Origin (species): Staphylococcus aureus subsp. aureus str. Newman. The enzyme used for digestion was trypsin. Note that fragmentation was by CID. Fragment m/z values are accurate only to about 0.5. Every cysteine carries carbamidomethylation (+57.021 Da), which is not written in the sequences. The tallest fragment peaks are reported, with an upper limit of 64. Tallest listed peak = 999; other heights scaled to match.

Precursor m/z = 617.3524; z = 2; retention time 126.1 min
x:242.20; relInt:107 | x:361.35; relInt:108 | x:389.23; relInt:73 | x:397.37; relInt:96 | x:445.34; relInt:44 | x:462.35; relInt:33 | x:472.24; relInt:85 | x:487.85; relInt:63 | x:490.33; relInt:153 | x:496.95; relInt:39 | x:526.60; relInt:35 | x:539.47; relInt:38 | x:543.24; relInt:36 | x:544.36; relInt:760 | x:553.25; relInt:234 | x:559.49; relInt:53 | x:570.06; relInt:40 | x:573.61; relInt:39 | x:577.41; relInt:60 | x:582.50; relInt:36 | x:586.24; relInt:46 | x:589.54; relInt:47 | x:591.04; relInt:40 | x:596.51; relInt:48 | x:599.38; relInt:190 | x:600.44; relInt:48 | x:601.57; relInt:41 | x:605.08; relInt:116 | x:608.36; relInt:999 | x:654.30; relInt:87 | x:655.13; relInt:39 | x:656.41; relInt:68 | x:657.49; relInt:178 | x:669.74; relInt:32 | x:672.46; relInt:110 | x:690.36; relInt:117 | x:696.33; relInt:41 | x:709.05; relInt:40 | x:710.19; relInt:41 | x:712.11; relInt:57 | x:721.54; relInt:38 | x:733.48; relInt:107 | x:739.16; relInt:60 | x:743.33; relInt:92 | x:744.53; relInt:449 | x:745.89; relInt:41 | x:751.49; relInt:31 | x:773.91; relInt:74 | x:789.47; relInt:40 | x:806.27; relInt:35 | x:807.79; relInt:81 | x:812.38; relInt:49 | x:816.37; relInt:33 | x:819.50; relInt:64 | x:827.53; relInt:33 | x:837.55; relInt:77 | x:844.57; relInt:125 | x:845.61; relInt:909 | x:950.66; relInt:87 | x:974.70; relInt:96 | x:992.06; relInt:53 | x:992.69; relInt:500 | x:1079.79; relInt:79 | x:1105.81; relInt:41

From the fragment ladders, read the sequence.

Precursor record: m/z 617.3524 | charge 2+ | neutral mass 1232.690 Da.

Reading the y ions from the C-terminus, with water plus a proton (19.018) as the start:
y ion 397.37: +378.35 = an unresolved gap
y ion 544.36: +146.99 = F
y ion 657.49: +113.13 = L/I
y ion 744.53: +87.04 = S
y ion 845.61: +101.08 = T
y ion 992.69: +147.08 = F
y ion 1105.81: +113.12 = L/I
From the last y ion up to MH+: 127.89 = a gap that may be K/Q, or A + G (this step gives no order)

b series, N-terminal residue first, counted from a proton (1.007):
b ion 242.20: +241.19 = a gap that may be K/Q + L/I (this step gives no order)
b ion 389.23: +147.03 = F
b ion 490.33: +101.10 = T
b ion 577.41: +87.08 = S
b ion 690.36: +112.95 = L/I
b ion 837.55: +147.19 = F
b ion 950.66: +113.11 = L/I
b ion 1079.79: +129.13 = E
Interval from the last b ion to the full peptide (MH+ less H2O): 135.90 = an unresolved gap

Together the steps give [127.89 Da]LFTSLFLE[135.90 Da], with each open stretch written as its mass. L = Leu or Ile.

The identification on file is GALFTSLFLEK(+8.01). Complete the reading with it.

GA weighs 128.059, for the gap of 127.89.
K(+8.01) weighs 136.109, for the gap of 135.90.
Its calculated mass is 1232.690 Da, and the precursor gives 1232.690.

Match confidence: very high, 99%
What each peak is:
b3: 242.20
a4: 361.35
b4: 389.23
y3: 397.37
a5: 462.35
b5: 490.33
y8(2+): 496.95
y4: 544.36
b6: 577.41
parent-18(2+): 608.36
y5: 657.49
b7-18: 672.46
b7: 690.36
y6: 744.53
b8-18: 819.50
y7-18: 827.53
b8: 837.55
y7: 845.61
b9: 950.66
y8-18: 974.70
y8: 992.69
b10: 1079.79
y9: 1105.81